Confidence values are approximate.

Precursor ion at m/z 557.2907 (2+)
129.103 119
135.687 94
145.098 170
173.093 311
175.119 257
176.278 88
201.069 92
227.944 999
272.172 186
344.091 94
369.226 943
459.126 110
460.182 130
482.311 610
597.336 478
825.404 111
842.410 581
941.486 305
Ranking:
  VM[+15.9949]VNGDIPPR (likely, 80%)
Observed mass: 1112.567 Da
Fragment assignments: y3 (369.226), y4 (482.311), b8 (842.410), y5 (597.336), y1 (175.119), y2 (272.172)

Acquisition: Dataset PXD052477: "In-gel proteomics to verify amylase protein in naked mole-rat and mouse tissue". The study covers Mus musculus and Heterocephalus glaber. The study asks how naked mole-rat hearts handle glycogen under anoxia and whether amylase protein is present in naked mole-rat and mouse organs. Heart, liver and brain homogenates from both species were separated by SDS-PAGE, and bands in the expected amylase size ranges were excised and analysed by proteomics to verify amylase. Recorded for this sample: extract: in-gel tryptic digest. Peptides were produced with trypsin as the protease. The fragmentation method was HCD, and the measurements were made on Orbitrap Exploris 480.